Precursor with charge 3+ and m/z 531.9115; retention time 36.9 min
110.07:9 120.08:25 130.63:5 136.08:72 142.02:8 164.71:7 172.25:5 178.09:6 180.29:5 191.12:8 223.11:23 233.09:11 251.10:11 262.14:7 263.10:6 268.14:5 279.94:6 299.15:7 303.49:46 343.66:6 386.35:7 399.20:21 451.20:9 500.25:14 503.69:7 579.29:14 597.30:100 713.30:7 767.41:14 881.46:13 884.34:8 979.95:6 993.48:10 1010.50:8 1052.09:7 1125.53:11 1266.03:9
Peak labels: 262.14: y2, 399.20: y3, 500.25: y4, 597.30: y5, 299.15: y5 2+, 767.41: y7, 881.46: y8, 1010.50: y9, 1125.53: y10, 251.10: b2, 884.34: b8, 579.29: y5-H2O, 993.48: y9-NH3, 233.09: b2-H2O, 451.20: b4-H2O, 223.11: a2, 263.10: internal FD, 110.07: Imm-H, 120.08: Imm-F, 136.08: Imm-Y
Best candidate: YSAFDENGLPTHDK 99%
Formula: C70H100N18O25 | Precursor mass error: +1.2 ppm | Backbone bonds with an ion: 10 of 13 | From protein: Cysteine--tRNA ligase, cytoplasmic (CysRS, Q7KN90) | Position in protein: 694-707 | Protein's organism: Drosophila melanogaster | Measured neutral mass: 1592.713 Da

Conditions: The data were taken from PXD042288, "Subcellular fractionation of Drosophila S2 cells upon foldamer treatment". The sample was taken from Drosophila melanogaster. The sample: material: cultured cells; medium: Schneider's Drosophila medium; time: 48 h. Peptides were generated by digestion with trypsin. Instrument used: Q Exactive HF. Fragmentation used: HCD.